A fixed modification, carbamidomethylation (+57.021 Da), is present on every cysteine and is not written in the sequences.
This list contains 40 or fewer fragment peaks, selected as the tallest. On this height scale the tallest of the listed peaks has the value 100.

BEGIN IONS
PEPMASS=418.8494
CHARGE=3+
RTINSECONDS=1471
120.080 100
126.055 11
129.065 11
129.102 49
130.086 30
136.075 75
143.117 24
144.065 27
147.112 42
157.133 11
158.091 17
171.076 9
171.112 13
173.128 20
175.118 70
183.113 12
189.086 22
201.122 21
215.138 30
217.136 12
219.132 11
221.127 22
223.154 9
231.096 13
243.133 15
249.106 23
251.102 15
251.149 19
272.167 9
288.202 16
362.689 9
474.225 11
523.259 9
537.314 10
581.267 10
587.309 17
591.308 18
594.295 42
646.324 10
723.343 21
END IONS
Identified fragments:
m/z 147.112: y1 +K
m/z 646.324: y5
m/z 129.102: y1-H2O
m/z 130.086: y1-NH3
m/z 189.086: a2
m/z 120.080: F immonium
m/z 136.075: Y immonium
Call: DTNDYFNHTK
Confidence: 60%
Next best: something unlisted (confidence 40%)

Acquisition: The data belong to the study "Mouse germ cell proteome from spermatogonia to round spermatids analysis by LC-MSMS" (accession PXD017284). Sampled organism(s): Mus musculus. Sample details: material: male germ cells; fraction: fraction 1. The proteins were cleaved with trypsin. Which instrument and fragmentation? Q Exactive HF and HCD.